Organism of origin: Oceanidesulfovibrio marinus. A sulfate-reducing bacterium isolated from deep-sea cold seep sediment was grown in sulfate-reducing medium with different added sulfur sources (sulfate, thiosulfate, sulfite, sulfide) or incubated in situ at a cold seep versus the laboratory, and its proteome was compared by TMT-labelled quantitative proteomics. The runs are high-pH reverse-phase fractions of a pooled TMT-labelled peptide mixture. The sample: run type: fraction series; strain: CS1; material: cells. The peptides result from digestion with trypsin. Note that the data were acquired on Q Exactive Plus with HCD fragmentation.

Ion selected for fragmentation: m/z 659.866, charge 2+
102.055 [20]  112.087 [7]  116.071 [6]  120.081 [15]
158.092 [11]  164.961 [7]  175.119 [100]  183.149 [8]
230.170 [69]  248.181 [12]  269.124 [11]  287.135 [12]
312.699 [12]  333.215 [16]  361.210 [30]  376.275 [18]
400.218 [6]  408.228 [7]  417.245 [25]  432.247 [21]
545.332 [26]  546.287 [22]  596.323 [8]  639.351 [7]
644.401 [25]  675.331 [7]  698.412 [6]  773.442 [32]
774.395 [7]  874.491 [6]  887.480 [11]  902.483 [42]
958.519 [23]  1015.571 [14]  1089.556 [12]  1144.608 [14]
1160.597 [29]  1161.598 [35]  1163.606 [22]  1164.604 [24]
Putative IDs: {"[+229.1629]-MALVEELER": 0.99}
Modifications: a TMT 6/10/11-plex tag on the N-terminus
Calculated monoisotopic mass: 1317.7165 Da
Share of listed intensity explained: 70%
Bonds covered: 8 of 8
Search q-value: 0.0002
Protein: C4-type zinc ribbon domain-containing protein (DQK91_07110, A0A6P1ZM74)
Observed mass: 1317.717 Da
Explained peaks: 175.119 y1+; 417.245 y3+; 546.287 y4+; 675.331 y5+; 774.395 y6+; 887.480 y7+; 958.519 y8+; 361.210 b1+; 432.247 b2+; 545.332 b3+; 644.401 b4+; 773.442 b5+; 902.483 b6+; 1015.571 b7+; 1144.608 b8+; 158.092 y1-NH3+; 287.135 y2-NH3+; 400.218 y3-NH3+; 333.215 a1+; 874.491 a6+; 102.055 imm E; 112.087 imm R-NH3; 230.170 tag ion